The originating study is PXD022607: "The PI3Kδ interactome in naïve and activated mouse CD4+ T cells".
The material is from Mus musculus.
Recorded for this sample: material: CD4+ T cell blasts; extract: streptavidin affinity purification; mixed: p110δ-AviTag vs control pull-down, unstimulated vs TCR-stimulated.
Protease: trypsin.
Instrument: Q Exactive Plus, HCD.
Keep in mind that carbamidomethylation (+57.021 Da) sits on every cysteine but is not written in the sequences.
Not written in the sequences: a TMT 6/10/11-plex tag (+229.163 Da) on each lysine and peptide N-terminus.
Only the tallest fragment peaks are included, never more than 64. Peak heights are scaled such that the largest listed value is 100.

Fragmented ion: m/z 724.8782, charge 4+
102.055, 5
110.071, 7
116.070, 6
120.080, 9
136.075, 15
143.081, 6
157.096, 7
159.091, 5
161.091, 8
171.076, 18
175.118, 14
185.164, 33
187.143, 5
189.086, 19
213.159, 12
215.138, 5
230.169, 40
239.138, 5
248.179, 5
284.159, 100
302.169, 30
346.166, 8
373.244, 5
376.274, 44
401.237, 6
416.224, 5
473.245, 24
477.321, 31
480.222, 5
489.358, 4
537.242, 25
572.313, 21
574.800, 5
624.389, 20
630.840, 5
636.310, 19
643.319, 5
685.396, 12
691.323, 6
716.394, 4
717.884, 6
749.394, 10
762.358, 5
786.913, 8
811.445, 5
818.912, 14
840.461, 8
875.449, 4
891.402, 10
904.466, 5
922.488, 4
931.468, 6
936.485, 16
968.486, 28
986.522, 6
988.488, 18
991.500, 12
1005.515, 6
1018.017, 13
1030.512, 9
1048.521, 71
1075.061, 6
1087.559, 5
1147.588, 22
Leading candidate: AM[+15.9949]QDAEVSKSDIGEVILVGGM[+15.9949]TR
How sure: confident
Backbone bonds with an ion: 13 of 22 | Protein match: Stress-70 protein, mitochondrial (Hspa9, P38647) | Residues: 369-391 | Taxon: Mus musculus | Order taken from the database: A1-D4, V7-K9, S10-D11, G13-E14, G20-T22
Labelled peaks:
102.055, 5 (immonium E)
110.071, 7 (?)
116.070, 6 (?)
120.080, 9 (?)
136.075, 15 (?)
143.081, 6 (?)
157.096, 7 (?)
159.091, 5 (?)
161.091, 8 (?)
171.076, 18 (?)
175.118, 14 (y1+)
185.164, 33 (?)
187.143, 5 (?)
189.086, 19 (?)
213.159, 12 (?)
215.138, 5 (?)
230.169, 40 (tag ion)
239.138, 5 (?)
248.179, 5 (?)
284.159, 100 (?)
302.169, 30 (?)
346.166, 8 (?)
373.244, 5 (?)
376.274, 44 (?)
401.237, 6 (?)
416.224, 5 (y4-CH4SO+)
473.245, 24 (y5-CH4SO+)
477.321, 31 (?)
480.222, 5 (y4+)
489.358, 4 (?)
537.242, 25 (y5+)
572.313, 21 (y6-CH4SO+)
574.800, 5 (?)
624.389, 20 (?)
630.840, 5 (?)
636.310, 19 (y6+)
643.319, 5 (?)
685.396, 12 (y7-CH4SO+)
691.323, 6 (b4+)
716.394, 4 (?)
717.884, 6 (b9++)
749.394, 10 (y7+)
762.358, 5 (b5+)
786.913, 8 (?)
811.445, 5 (?)
818.912, 14 (b11++)
840.461, 8 (?)
875.449, 4 (b12++)
891.402, 10 (b6+)
904.466, 5 (?)
922.488, 4 (?)
931.468, 6 (?)
936.485, 16 (?)
968.486, 28 (b14++)
986.522, 6 (?)
988.488, 18 (?)
991.500, 12 (?)
1005.515, 6 (?)
1018.017, 13 (b15++)
1030.512, 9 (?)
1048.521, 71 (?)
1075.061, 6 (?)
1087.559, 5 (?)
1147.588, 22 (?)